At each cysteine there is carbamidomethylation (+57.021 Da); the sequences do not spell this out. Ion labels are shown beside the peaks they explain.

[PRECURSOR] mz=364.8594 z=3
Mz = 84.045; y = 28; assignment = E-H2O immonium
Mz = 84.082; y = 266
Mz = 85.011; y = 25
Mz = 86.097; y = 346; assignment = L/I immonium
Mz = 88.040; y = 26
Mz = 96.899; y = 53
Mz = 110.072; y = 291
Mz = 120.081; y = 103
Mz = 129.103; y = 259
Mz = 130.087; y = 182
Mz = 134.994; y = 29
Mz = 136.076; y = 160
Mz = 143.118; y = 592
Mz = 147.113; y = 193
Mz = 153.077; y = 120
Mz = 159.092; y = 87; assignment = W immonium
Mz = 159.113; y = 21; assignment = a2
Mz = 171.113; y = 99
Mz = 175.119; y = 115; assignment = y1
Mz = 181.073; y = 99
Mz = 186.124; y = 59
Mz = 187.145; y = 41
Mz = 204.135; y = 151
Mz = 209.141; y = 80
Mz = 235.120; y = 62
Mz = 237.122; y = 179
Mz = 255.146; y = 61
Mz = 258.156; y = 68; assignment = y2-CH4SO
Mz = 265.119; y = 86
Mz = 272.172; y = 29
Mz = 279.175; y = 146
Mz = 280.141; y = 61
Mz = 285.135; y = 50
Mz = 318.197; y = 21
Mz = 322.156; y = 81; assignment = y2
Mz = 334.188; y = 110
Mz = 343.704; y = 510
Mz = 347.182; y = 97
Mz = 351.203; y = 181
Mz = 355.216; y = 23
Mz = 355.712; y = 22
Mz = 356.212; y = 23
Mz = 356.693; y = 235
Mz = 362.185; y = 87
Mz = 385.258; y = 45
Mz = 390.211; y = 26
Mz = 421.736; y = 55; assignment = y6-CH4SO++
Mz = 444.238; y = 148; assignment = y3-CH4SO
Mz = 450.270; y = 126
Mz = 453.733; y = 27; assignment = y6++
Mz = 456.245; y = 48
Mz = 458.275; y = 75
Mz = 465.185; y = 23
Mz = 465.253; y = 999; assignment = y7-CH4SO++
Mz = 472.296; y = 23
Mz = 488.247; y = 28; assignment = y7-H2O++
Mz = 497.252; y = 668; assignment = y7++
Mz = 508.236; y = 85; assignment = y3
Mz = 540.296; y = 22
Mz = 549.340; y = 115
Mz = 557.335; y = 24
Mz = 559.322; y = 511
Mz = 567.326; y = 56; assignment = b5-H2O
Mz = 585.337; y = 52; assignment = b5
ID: VSREIWM[Oxidation]R
ID confidence: 99%
Precursor mass error: +1.6 ppm; Explained intensity: 33%; Protein's organism: Mus musculus

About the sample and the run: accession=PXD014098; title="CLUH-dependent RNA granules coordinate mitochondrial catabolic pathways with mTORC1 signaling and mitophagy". Sample: Mus musculus. Recorded for this sample: material: primary hepatocytes; genotype: liver-specific Cluh knockout. The peptides result from digestion with trypsin. Mass spectrometer Q Exactive, fragmentation HCD.